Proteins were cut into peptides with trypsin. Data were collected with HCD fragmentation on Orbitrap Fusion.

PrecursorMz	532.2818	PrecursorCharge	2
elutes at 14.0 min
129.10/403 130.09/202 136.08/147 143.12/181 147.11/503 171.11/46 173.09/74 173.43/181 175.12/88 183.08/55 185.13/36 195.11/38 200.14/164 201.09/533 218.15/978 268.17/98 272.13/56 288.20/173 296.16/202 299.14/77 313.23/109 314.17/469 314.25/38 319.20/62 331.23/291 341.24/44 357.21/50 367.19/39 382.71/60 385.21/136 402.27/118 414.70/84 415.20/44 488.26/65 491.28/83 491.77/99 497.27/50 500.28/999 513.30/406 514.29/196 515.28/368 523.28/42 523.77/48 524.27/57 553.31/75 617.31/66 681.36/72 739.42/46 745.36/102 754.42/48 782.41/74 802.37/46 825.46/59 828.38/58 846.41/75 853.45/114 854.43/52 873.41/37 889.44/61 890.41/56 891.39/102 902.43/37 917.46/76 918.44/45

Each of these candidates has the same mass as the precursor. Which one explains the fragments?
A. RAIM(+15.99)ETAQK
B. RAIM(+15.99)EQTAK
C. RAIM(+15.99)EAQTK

Select B (RAIM(+15.99)EQTAK). Matched b and y fragment ions: 5 for A, 9 for B and 5 for C.

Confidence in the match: confident, 99%
Interpreted peaks:
ion	m/z
y1-H2O	129.10
y1-NH3	130.09
y1	147.11
y2-H2O	200.14
y2	218.15
a3	313.23
y3	319.20
b3	341.24
b7-H2O++	414.70
b7-NH3++	415.20
b4	488.26
p-CH4SO++	500.28
p-H2O++	523.28
p-NH3++	523.77
p-NH3++ M+1	524.27
b5-CH4SO	553.31
b5	617.31
b6	745.36
b7	846.41
b8-CH4SO	853.45
y8-H2O	889.44
b8	917.46